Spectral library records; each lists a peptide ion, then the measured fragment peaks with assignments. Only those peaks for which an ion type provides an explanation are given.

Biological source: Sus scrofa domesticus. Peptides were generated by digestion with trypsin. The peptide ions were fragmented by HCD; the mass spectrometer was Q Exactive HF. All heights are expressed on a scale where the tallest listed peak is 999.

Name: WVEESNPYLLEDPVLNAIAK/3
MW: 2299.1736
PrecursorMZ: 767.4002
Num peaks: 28
136.076 626 immonium Y
147.113 242 y1
159.091 182 immonium W
169.134 400 int PV-CO
197.129 246 int PV
213.087 292 int DP
218.151 170 y2
233.130 250 int PY-CO
243.134 163 int LE
258.159 504 a2
261.123 194 int PY
286.155 183 b2
299.169 290 int LNA
358.160 312 int VEE
374.206 194 int PYL
413.263 224 y8^2
495.294 474 int PVLNA
516.307 260 y5
544.232 172 b4
629.395 426 y6
727.298 166 b6-H2O
728.290 277 b6-NH3
728.462 167 y7
745.314 577 b6
825.518 999 y8
940.543 377 y9
1069.573 221 y10
1182.674 204 y11
P(correct): 0.99